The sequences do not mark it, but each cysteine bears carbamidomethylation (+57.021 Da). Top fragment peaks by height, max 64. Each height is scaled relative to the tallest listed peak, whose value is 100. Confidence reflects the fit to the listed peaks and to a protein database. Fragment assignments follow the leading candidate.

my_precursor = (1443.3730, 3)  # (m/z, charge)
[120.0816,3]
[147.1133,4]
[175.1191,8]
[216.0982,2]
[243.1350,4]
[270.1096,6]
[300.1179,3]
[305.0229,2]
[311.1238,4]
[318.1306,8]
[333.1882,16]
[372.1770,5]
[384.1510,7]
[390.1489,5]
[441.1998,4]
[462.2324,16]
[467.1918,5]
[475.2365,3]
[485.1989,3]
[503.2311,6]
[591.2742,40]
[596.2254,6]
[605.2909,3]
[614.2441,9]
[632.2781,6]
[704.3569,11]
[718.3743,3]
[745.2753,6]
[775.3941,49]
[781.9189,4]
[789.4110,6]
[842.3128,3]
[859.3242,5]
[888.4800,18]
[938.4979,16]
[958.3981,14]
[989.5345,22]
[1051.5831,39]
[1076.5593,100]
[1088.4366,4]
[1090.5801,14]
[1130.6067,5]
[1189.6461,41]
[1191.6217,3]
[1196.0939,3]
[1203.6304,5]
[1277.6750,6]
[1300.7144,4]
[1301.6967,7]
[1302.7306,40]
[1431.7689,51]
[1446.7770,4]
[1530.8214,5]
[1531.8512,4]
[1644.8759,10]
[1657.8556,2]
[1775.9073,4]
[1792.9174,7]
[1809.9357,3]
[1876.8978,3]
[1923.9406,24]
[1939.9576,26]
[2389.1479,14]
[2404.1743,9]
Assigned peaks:
| m/z | ion |
|---|---|
| 1076.56 | y10 |
| 1431.77 | y13 |
| 775.39 | y7 |
| 1189.65 | y11 |
| 591.27 | y5 |
| 1302.73 | y12 |
| 1051.58 | b10 |
| 1939.96 | b18 |
| 989.53 | y9 |
| 888.48 | y8 |
| 333.19 | y3 |
| 938.50 | b9 |
| 462.23 | y4 |
| 2389.15 | y22 |
| 704.36 | y6 |
| 1644.88 | y15 |
| 614.24 | int PGDNTE |
| 175.12 | y1 |
| 318.13 | b3 |
| 384.15 | int PGDN |
| 1792.92 | b17 |
| 270.11 | int PGD |
| 1277.68 | b12 |
| 1530.82 | y14 |
| 372.18 | int IEE |
| 1775.91 | y16 |
| 243.14 | int EL |
| 300.12 | b3-H2O |
| 485.20 | int PGDNT |
| 216.10 | int NT |
Suggested sequence: TTDVTGIIHLPEGVEMVM(ox)PGDNTEMNVELISTIAIEEGTR
P(correct): 0.95
Also possible: n/a
PTMs: oxidation on M18 | Formula: C183H303N47O67S3 | Theoretical neutral mass: 4327.0910 Da | Mass error: +1.4 ppm | Matched intensity: 76% | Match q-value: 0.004 | Protein: Elongation factor Tu (tuf, P33166) | Location: 337-376 | Species: Bacillus subtilis | Measured neutral mass: 4327.097 Da

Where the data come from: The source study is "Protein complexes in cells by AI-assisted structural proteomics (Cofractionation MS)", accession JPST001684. Sample: Bacillus subtilis subsp. subtilis str. 168. Recorded for this sample: strain: 168. The digestion used trypsin. Instrument for these spectra: Q Exactive.